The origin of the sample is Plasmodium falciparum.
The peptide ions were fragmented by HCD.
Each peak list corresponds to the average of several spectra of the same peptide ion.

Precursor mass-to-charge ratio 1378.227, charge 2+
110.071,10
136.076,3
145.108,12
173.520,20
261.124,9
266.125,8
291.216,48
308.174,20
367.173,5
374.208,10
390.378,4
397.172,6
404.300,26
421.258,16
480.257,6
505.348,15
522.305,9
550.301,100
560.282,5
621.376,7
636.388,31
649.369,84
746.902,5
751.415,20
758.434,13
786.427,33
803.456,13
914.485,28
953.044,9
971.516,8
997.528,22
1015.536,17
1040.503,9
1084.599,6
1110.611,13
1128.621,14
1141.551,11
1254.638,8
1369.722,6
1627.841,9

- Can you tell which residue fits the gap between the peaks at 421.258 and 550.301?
  Taking the difference yields 129.043, in agreement with glutamate (E), residue mass 129.043.

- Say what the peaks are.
  immonium H 110.07
immonium Y 136.08
tag ion 145.11
internal PY 261.12
internal HQ 266.13
y1 291.22
b1 308.17
internal HQT 367.17
internal LPY 374.21
y2 404.30
b2 421.26
internal HQTL 480.26
y3 505.35
a3 522.31
b3 550.30
a4 621.38
y4 636.39
b4 649.37
y5 751.42
a5 758.43
b5 786.43
b6 914.49
b7-H2O 997.53
b7 1015.54
y8 1040.50
b8-H2O 1110.61
b8 1128.62
y9 1141.55
y10 1254.64
prec-NH3++ 1369.72
y13 1627.84

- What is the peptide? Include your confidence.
  (itraq4)-YIEVHQTLPYILTSSDDMTIK(itraq4) - near certain